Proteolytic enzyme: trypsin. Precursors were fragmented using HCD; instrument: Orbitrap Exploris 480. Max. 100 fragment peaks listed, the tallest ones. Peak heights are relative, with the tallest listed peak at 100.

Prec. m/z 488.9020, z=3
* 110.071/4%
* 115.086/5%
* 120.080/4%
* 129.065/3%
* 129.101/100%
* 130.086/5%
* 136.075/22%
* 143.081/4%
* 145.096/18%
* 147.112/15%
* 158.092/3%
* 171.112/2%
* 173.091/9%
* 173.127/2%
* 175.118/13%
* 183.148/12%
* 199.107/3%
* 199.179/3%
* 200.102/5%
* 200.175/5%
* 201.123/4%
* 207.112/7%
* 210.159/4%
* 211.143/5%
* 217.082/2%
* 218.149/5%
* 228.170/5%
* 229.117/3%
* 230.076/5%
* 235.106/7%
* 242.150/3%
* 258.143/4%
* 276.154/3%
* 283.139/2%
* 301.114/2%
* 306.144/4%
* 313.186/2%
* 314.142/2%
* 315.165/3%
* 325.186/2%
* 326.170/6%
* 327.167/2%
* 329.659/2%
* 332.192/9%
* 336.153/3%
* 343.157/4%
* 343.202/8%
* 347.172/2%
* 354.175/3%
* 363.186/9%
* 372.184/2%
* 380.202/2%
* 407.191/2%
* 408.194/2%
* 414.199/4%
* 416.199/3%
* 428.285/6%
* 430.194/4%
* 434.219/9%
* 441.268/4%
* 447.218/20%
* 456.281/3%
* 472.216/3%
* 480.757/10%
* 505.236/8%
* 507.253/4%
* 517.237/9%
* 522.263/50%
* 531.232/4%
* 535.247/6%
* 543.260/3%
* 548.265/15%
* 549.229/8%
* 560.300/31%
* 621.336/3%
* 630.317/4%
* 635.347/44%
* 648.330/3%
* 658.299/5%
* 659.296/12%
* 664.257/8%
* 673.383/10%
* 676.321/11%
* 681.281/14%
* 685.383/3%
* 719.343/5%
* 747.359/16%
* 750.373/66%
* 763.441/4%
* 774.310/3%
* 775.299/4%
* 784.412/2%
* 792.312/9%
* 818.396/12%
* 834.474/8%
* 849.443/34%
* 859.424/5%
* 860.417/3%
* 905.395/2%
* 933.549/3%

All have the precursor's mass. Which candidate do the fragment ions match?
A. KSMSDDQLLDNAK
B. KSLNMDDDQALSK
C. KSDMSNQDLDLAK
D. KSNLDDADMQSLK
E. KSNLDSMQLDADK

Candidate A. Ion types: b and y; matched: 11 for A, 1 for B, 3 for C, 2 for D and 1 for E.

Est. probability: 99%
Identified fragments: y_1-H2O = 129.101, y_1-NH3 = 130.086, y_1 = 147.112, b_2-NH3 = 199.107, y_2-NH3 = 201.123, y_2 = 218.149, y_3-NH3 = 315.165, y_3 = 332.192, b_3 = 347.172, b_4-H2O = 416.199, y_4-NH3 = 430.194, y_4 = 447.218, b_5 = 549.229, y_5 = 560.300, b_6 = 664.257, y_6 = 673.383, b_7-H2O = 774.310, y_7-NH3 = 784.412, b_7 = 792.312, b_8 = 905.395
Likely co-fragmented peptide: KVDIPSYR, charge 2, m/z 489.27; its peaks: y_1 = 175.118, b_2 = 228.170, b_4 = 456.281, y_4 = 522.263, y_5 = 635.347, y_6 = 750.373, y_7 = 849.443